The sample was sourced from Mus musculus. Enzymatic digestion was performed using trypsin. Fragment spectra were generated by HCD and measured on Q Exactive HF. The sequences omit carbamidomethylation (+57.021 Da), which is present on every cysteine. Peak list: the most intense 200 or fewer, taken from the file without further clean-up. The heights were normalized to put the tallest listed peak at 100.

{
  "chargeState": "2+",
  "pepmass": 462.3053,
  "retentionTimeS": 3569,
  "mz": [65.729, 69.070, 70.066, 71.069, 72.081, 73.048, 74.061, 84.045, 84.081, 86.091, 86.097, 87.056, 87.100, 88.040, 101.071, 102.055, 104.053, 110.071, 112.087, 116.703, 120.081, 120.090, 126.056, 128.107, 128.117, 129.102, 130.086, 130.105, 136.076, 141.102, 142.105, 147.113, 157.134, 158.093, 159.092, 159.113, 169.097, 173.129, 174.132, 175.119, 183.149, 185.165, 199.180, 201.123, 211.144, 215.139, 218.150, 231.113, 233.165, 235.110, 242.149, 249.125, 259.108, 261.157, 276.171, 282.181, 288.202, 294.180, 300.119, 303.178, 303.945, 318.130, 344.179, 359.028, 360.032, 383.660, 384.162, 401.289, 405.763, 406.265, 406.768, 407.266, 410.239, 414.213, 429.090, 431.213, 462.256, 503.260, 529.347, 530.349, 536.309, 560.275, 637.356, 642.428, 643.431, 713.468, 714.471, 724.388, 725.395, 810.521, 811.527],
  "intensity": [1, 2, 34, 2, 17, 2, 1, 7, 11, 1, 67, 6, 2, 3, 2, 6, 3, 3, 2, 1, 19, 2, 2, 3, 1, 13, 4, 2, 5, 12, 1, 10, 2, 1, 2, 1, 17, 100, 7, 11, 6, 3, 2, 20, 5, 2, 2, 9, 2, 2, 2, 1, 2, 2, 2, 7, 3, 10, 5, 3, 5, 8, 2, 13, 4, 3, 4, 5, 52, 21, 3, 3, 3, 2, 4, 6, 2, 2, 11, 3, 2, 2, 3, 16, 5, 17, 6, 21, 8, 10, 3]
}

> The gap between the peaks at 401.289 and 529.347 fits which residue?
Gap of 128.058 observed, consistent with residue mass 128.059 for glutamine (Q).

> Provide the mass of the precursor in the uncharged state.
922.596 Da. Working: subtract the proton mass 1.00728 from the m/z, then multiply by 2.

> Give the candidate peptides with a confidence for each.
IPALQILR
Reliability: secure, 99%

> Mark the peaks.
175.119 [y1], 288.202 [y2], 401.289 [y3], 529.347 [y4], 642.428 [y5], 713.468 [y6], 810.521 [y7], 405.763 [y7(2+)], 211.144 [b2], 282.181 [b3], 158.093 [y1-NH3], 183.149 [a2], 410.239 [int PALQ], 70.066 [immonium P], 84.045 [immonium Q-NH3], 86.097 [immonium L/I], 101.071 [immonium Q], 112.087 [immonium R-NH3], 71.069 [immonium P iso1], 87.100 [immonium L/I iso1], 406.265 [y7(2+) iso1], 406.768 [y7(2+) iso2], 530.349 [y4 iso1], 643.431 [y5 iso1], 714.471 [y6 iso1], 811.527 [y7 iso1]
Probable second peptide in the scan: SLSTELFK [z=2] - 147.113 [y1], 201.123 [b2], 294.180 [y2], 407.266 [y3], 536.309 [y4], 637.356 [y5], 724.388 [y6]